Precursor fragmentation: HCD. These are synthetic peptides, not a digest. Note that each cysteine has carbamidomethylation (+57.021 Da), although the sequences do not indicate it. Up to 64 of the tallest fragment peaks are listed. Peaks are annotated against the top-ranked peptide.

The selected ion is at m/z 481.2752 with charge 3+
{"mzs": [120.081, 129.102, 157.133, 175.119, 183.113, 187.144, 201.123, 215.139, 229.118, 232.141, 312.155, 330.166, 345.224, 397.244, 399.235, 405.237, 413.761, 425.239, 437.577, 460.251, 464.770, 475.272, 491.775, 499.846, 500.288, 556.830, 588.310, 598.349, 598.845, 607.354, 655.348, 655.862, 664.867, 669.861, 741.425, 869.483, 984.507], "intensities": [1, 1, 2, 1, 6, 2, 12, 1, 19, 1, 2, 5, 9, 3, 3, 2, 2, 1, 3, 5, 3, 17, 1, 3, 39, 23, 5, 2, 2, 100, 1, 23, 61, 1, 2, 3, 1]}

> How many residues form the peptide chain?
13 residues in total.

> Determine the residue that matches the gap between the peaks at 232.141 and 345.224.
Gap 113.083: leucine or isoleucine (L/I), residue mass 113.084.

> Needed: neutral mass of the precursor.
First m/z − 1.00728, then × 3: 1440.804 Da.

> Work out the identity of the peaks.
175.119	y1
232.141	y2
345.224	y3
460.251	y4
588.310	y5
464.770	y8^2
500.288	y9^2
556.830	y10^2
607.354	y11^2
405.237	y11^3
664.867	y12^2
229.118	b2
330.166	b3
741.425	b7
491.775	y9-NH3^2
598.349	y11-H2O^2
598.845	y11-NH3^2
655.862	y12-H2O^2
312.155	b3-H2O
425.239	b4-H2O
201.123	a2
475.272	precursor-H2O^3
187.144	TI-CO internal
215.139	TI internal

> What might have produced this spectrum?
* LDTIARALQDLGR (confidence 99%)